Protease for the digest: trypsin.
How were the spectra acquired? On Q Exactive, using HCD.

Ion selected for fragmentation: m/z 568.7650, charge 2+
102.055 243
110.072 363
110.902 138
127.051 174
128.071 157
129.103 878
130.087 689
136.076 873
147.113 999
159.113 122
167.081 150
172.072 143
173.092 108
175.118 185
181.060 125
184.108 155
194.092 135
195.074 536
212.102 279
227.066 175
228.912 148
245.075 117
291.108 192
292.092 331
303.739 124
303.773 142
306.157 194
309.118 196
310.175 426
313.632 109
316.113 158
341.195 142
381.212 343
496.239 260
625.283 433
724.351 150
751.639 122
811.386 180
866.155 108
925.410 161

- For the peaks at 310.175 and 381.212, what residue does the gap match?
  The residue matching the gap of 71.037 is alanine (A), residue mass 71.037.

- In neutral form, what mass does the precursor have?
  1135.515 Da, the result of (m/z minus 1.00728) times 2.

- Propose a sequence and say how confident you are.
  {"NPNSVEDAYK": 0.99}

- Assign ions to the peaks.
  147.113 y1, 310.175 y2, 381.212 y3, 496.239 y4, 625.283 y5, 724.351 y6, 811.386 y7, 212.102 b2, 129.103 y1-H2O, 130.087 y1-NH3, 194.092 b2-H2O, 195.074 b2-NH3, 309.118 b3-NH3, 184.108 a2, 227.066 ED-H2O internal, 245.075 ED internal, 316.113 EDA internal, 102.055 immonium E, 136.076 immonium Y

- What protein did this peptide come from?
  Gag protein (gag, Q9NHF8), residues 168 to 177.

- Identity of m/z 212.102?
  m/z 212.102, ion b2, the first 2 residues (NP), charge 1+.